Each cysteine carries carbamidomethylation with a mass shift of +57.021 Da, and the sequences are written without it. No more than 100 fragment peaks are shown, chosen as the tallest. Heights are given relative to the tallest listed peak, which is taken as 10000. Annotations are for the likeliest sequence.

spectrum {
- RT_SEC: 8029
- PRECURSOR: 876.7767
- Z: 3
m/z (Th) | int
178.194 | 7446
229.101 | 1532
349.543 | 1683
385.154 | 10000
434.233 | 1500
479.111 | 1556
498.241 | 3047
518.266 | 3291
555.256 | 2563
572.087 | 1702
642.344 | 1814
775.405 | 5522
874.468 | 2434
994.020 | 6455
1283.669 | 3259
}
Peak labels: y(6) = 518.266 | y(9) = 775.405 | y(10) = 874.468 | y(15) = 1283.669 | y(15)^2 = 642.344 | y(24)^2 = 994.020 | b(3) = 385.154 | b(4) = 498.241 | b(5) = 555.256
Candidate peptides:
1. CLQ[-17.0265]LGSPGPGPVAAGPGPASVSGLAAGSGR (prob. 40%)
2. another sequence or form (prob. 60%)

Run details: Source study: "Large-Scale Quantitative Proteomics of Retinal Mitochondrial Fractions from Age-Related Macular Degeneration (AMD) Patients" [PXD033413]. The origin of the sample is Homo sapiens. Proteins were subjected to digestion with trypsin. The instrument was Orbitrap Fusion Lumos.